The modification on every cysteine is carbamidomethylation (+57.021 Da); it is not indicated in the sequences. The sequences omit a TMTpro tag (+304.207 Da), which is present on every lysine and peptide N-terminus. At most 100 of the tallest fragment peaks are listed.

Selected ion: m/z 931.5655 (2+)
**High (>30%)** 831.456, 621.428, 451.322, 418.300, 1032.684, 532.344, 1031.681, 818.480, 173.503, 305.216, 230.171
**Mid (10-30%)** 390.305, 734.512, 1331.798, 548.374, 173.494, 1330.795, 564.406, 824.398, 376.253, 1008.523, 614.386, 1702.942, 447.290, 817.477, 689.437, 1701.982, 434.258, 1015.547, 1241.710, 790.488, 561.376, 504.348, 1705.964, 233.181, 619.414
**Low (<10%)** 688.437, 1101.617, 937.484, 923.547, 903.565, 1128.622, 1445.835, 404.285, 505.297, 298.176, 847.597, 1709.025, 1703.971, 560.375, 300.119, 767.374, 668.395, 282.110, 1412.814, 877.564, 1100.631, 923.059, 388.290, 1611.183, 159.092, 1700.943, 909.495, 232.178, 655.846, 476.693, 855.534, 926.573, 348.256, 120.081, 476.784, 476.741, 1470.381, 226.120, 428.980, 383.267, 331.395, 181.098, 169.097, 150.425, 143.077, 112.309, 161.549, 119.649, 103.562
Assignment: LNPSDPSLIGLK
Certainty: 0.99
Lower-ranked matches: none in contention
Modifications: only the fixed ones | Precursor mass error: -0.3 ppm | Intensity explained: 56% | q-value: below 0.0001 | Observed mass: 1861.116 Da | Stretches of unproven order: P3-D5, P6-S7
Peaks accounted for: [(451.322, "y1"), (564.406, "y2"), (621.428, "y3"), (734.512, "y4"), (847.597, "y5"), (1031.681, "y7"), (1330.795, "y10"), (418.300, "b1"), (532.344, "b2"), (831.456, "b5"), (1015.547, "b7"), (1128.622, "b8"), (1241.710, "b9"), (390.305, "a1"), (504.348, "a2"), (1100.631, "a8"), (923.059, "parent-NH3++"), (282.110, "int PSD-H2O"), (298.176, "int PSL"), (300.119, "int PSD"), (305.216, "cleaved tag"), (1032.684, "y7 isotope"), (1331.798, "y10 isotope")]

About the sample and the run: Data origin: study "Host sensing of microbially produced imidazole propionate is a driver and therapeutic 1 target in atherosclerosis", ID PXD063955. The sample material stems from Mus musculus. Protease used: trypsin. Run on Orbitrap Fusion, fragmented with HCD.